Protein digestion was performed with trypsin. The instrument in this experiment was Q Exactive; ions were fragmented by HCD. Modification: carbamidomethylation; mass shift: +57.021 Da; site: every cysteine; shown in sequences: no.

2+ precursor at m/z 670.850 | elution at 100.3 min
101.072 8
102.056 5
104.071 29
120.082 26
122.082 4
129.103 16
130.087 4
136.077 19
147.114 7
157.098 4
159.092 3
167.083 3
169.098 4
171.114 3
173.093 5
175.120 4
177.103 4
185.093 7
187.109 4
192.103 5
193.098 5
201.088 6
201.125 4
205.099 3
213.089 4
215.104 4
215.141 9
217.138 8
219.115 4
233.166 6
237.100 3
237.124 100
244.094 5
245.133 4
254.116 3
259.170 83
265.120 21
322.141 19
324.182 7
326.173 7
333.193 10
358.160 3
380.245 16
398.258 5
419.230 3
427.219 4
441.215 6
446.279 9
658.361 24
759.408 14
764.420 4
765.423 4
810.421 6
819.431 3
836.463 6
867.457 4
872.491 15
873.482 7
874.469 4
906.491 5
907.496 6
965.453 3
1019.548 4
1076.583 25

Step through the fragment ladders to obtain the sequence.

The precursor at m/z 670.850, charge 2+, has a neutral mass of 1339.685 Da.

y series, read from the C-terminus, starting from water plus a proton (19.018):
y1 147.114: +128.096 = K
y2 333.193: +186.079 = W
y3 446.279: +113.086 = L/I
y5 658.361: +212.082 = tentatively D + P, order unknown
y6 759.408: +101.047 = T
y7 872.491: +113.083 = L/I
y9 1076.583: +204.092 = tentatively F + G, order unknown
Delta (MH+ - last y): 264.11 = tentatively T + Y, order unknown

Start at 1.007 (a proton) and follow the b series from the N-terminus:
b2 265.120: +264.113 = tentatively T + Y, order unknown
b3 322.141: +57.021 = G

The complement of y 872.491 lies 147.07 from b 322.141: F

Result: (264.113 Da)GFLT(212.082 Da)LWK, incomplete where a mass is shown. L is written for L/I.

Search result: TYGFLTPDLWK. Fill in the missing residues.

264.113 Da is TY, whose residues add up to 264.111.
212.082 Da is PD, whose residues add up to 212.080.
Its calculated mass is 1339.681 Da, and the precursor gives 1339.685.

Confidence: 99%
Ion assignments: 147.114 y1, 333.193 y2, 446.279 y3, 658.361 y5, 759.408 y6, 872.491 y7, 1076.583 y9, 265.120 b2, 322.141 b3, 129.103 y1-H2O, 130.087 y1-NH3, 237.124 a2, 177.103 int GF-CO, 185.093 int PD-CO, 205.099 int GF, 213.089 int PD, 215.141 int LT, 326.173 int PDL, 419.230 int GFLT, 427.219 int LTPD, 120.082 immonium F, 136.077 immonium Y, 159.092 immonium W